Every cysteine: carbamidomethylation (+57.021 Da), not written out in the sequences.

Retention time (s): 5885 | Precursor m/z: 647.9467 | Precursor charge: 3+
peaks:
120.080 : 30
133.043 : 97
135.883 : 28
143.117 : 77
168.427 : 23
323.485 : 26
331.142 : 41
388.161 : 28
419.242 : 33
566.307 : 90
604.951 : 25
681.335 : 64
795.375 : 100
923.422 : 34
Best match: GLCGICDENGANDFMLR [90%]
Chemical formula: C78H124N24O28S3 | Monoisotopic mass: 1940.8179 Da | Error: +0.2 ppm | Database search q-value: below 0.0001 | From protein: von Willebrand factor (VWF, P04275) | Observed mass: 1940.818 Da | Peptide ends: one end was not made by the enzyme | Stretches of unproven order: G1-C3, I5-N9, G10-A11, M15-R17
Fragment ions: immonium F at 120.080 | immonium C(cam) at 133.043 | a2+ at 143.117 | b3+ at 331.142 | b4+ at 388.161 | y3+ at 419.242 | y4+ at 566.307 | y5+ at 681.335 | y6+ at 795.375 | y8+ at 923.422

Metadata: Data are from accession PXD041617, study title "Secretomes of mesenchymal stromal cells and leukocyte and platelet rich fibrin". Species of origin: Homo sapiens. Experimental condition: material: L-PRF conditioned medium; extract: conditioned medium, 3 kDa ultrafiltration. Peptides were produced with trypsin as the protease. Instrument: LTQ Orbitrap Elite (fragmentation by HCD).